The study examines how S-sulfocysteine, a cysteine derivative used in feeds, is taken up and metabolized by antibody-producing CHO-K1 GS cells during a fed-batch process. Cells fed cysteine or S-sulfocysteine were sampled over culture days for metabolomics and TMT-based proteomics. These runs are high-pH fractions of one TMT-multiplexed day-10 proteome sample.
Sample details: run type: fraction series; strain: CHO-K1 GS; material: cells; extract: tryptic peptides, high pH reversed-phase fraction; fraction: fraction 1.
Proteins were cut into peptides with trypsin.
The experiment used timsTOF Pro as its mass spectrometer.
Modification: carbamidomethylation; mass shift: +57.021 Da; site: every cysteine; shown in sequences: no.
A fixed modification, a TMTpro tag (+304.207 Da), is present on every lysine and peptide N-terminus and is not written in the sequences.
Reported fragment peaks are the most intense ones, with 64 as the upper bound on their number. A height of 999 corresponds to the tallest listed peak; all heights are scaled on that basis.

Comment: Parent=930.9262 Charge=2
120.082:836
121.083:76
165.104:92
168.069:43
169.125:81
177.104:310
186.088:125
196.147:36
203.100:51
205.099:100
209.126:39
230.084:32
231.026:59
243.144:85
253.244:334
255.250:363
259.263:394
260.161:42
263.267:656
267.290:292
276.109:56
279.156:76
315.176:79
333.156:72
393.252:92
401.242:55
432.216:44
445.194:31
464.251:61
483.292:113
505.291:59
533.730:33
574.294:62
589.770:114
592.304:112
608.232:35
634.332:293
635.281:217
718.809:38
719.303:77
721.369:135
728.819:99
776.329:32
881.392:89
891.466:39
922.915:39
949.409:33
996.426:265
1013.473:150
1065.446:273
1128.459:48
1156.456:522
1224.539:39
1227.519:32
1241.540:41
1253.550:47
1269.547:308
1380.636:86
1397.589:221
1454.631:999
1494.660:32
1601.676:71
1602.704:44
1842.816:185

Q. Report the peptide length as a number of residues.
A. Length: 13 residues.

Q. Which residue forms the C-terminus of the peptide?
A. Leucine or isoleucine [L/I].

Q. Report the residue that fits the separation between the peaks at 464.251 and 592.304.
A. Observed difference: 128.053. Matching residue: glutamine (Q). Residue mass: 128.059.

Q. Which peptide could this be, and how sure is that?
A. EAESCDCLQGFQL [near certain, 99%]

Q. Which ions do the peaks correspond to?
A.
* 260.161 = y2 +QL
* 464.251 = y4 +GF
* 592.304 = y5 +Q
* 1227.519 = y10
* 505.291 = b2 +EA
* 634.332 = b3 +E
* 721.369 = b4 +S
* 881.392 = b5 +C
* 996.426 = b6 +D
* 1156.456 = b7 +C
* 1269.547 = b8 +L
* 1397.589 = b9 +Q
* 1454.631 = b10 +G
* 1601.676 = b11 +F
* 1128.459 = a7
* 1241.540 = a8
* 177.104 = internal-GF-CO
* 186.088 = internal-QG
* 205.099 = internal-GF
* 333.156 = internal-QGF
* 120.082 = F immonium